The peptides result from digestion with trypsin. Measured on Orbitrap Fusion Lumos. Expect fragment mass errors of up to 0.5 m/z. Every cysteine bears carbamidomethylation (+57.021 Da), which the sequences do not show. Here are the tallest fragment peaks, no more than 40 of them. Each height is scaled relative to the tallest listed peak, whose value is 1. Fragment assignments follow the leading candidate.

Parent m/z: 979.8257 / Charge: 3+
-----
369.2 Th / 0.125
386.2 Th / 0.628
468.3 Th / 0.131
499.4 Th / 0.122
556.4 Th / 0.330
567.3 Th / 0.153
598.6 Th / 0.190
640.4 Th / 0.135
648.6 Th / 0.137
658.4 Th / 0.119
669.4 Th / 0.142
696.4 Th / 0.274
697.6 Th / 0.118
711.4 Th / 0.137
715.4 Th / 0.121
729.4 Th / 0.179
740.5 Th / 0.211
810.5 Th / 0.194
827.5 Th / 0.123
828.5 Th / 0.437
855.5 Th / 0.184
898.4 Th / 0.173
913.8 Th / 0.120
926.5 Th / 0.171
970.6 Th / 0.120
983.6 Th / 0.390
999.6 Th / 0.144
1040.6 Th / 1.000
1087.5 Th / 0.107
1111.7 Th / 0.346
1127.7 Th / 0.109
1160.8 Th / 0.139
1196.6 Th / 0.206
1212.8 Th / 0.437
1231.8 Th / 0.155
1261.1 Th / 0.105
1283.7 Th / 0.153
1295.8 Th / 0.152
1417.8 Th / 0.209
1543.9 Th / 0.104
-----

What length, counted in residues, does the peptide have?
Number of residues: 32.

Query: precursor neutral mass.
Mass (neutral) 2936.455 Da, computed as (m/z − 1.00728) × 3.

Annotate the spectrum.
386.2,y4
499.4,y5 +L
556.4,y6 +G
669.4,y7 +L
740.5,y8 +A
855.5,y9 +D
926.5,y10 +A
983.6,y11 +G
1040.6,y12 +G
1111.7,y13 +A
1212.8,y14 +T
1283.7,y15 +A
1543.9,y17 +EM
658.4,b7
729.4,b8 +A
828.5,b9 +V
1196.6,b13
1295.8,b14 +V
648.6,b14++
913.8,b19++
369.2,y4-NH3
468.3,b5-H2O
640.4,b7-H2O
711.4,b8-H2O
810.5,b9-H2O

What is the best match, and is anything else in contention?
1. LAADDATAVPAEAVVEMATAGGADALGLPGGR (confidence 99%)

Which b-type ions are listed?
b7, b8, b9, b13, b14 and b19.